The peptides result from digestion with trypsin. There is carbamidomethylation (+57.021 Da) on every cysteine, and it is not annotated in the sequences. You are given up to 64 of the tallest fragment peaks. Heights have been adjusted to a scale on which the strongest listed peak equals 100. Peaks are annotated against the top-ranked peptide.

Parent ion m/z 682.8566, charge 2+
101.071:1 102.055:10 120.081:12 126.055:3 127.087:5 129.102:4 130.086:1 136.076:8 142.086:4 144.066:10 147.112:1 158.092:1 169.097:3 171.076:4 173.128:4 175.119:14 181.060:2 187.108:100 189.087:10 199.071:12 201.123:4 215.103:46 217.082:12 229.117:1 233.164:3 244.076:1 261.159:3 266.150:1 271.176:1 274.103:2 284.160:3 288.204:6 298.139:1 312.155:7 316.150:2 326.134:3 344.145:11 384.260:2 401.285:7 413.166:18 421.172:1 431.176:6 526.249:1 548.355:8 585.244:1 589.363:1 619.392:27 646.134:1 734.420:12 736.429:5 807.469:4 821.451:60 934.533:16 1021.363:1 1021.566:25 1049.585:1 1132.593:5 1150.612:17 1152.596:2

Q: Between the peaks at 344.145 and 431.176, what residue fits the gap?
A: The residue matching the gap of 87.031 is serine (S), residue mass 87.032.

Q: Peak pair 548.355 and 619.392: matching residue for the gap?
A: The interval measures 71.037 and matches alanine (A), residue mass 71.037.

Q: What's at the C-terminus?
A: Arginine, R.

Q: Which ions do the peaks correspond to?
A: 175.119 [y1 +R]; 288.204 [y2 +L]; 401.285 [y3 +L]; 548.355 [y4 +F]; 619.392 [y5 +A]; 734.420 [y6 +D]; 821.451 [y7 +S]; 934.533 [y8 +I]; 1021.566 [y9 +S]; 1150.612 [y10 +E]; 215.103 [b2 +DV]; 344.145 [b3 +E]; 431.176 [b4 +S]; 158.092 [y1-NH3]; 271.176 [y2-NH3]; 384.260 [y3-NH3]; 1132.593 [y10-H2O]; 326.134 [b3-H2O]; 413.166 [b4-H2O]; 526.249 [b5-H2O]; 187.108 [a2]; 316.150 [a3]; 173.128 [int. SI-CO]; 189.087 [int. ES-CO]; 199.071 [int. ES-H2O]; 201.123 [int. SI]; 217.082 [int. ES]; 229.117 [int. VE]; 233.164 [int. FL-CO]; 261.159 [int. FL]; 274.103 [int. SDA]; 421.172 [int. SDAF]; 102.055 [imm(E)]; 120.081 [imm(F)]

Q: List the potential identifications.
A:
#1 DVESISDAFLLR (very high, 99%)

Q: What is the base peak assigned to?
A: Assignment for m/z 187.108: a2, i.e. the first 2 residues (DV), charge 1+, minus CO.

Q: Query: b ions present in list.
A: b2, b3 and b4.